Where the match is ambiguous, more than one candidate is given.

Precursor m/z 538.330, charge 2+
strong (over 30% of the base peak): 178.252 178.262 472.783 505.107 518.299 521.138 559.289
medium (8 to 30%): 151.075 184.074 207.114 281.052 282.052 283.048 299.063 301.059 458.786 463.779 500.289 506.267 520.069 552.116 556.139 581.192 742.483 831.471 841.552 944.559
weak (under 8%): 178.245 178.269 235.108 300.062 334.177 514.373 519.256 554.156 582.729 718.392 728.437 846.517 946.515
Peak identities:
514.373	y4
742.483	y6
841.552	y7
235.108	b2
334.177	b3
718.392	b6
831.471	b7
944.559	b8
472.783	b8^2
463.779	b8-H2O^2
207.114	a2
Putative peptide: SFVDLRLLL 99%
Molecular formula: C51H86N12O13
Calculated mass: 1074.6437 Da
Matched intensity: 20%
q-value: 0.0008
Precursor neutral mass: 1074.645 Da
Order not shown by the fragments: S1-F2, D4-L5

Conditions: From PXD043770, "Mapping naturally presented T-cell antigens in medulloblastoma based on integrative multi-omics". The analysed material came from Homo sapiens. Sample conditions: material: brain tumor tissue; clinical group: medulloblastoma; extract: HLA class I immunoprecipitation (W6/32). The analysis was done without digesting the sample with a protease. The mass spectrometer used was Orbitrap Fusion Lumos, with CID as the fragmentation method.